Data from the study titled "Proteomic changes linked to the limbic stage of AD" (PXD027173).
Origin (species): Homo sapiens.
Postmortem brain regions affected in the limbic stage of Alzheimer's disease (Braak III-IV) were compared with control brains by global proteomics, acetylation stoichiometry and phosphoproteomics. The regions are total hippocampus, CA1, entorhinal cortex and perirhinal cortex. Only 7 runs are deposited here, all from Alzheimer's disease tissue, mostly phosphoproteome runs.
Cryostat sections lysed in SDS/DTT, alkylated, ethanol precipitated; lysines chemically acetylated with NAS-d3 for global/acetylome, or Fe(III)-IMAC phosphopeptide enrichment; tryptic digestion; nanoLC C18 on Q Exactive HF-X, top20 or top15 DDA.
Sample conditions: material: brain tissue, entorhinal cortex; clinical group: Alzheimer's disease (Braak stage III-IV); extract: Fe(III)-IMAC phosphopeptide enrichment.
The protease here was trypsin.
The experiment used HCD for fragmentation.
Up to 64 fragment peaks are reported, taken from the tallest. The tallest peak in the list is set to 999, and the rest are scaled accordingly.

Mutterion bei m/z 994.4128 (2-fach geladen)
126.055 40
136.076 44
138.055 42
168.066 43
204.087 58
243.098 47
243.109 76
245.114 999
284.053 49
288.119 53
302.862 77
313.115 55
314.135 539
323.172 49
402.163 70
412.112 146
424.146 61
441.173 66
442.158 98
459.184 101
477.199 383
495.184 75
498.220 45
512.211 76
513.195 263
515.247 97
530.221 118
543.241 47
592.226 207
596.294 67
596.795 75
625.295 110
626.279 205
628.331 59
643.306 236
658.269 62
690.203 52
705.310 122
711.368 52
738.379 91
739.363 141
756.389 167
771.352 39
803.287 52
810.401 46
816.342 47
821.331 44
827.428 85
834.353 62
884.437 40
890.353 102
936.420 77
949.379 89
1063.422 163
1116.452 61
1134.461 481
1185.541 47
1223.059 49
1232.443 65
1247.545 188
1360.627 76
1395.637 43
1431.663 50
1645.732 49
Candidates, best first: {"QNSEALIANDELDYS[+79.9663]PE": "secure"}
Modified residues: phosphorylation on S15
Molecular formula: C80H123N20O37P
Backbone bonds with an ion: 10 of 16
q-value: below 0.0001
Taxon: Homo sapiens
Precursor neutral mass: 1986.811 Da
Peak annotations:
136.08,immonium Y
243.11,b(2)
245.11,y(2)
288.12,SEA internal
313.12,b(3)-NH3
314.14,y(3)-H3PO4
402.16,NSEA internal
412.11,y(3)
441.17,b(4)-H2O
442.16,b(4)-NH3
459.18,b(4)
477.20,y(4)-H3PO4
512.21,b(5)-H2O
513.20,b(5)-NH3
530.22,b(5)
592.23,y(5)-H3PO4
625.30,b(6)-H2O
626.28,b(6)-NH3
643.31,b(6)
690.20,y(5)
705.31,y(6)-H3PO4
738.38,b(7)-H2O
739.36,b(7)-NH3
756.39,b(7)
803.29,y(6)
810.40,b(8)-NH3
827.43,b(8)
834.35,y(7)-H3PO4
949.38,y(8)-H3PO4
1063.42,y(9)-H3PO4
1134.46,y(10)-H3PO4
1185.54,b(11)
1232.44,y(10)
1247.55,y(11)-H3PO4
1360.63,y(12)-H3PO4
1395.64,b(13)-H2O
1431.66,y(13)-H3PO4
1645.73,b(15)-H3PO4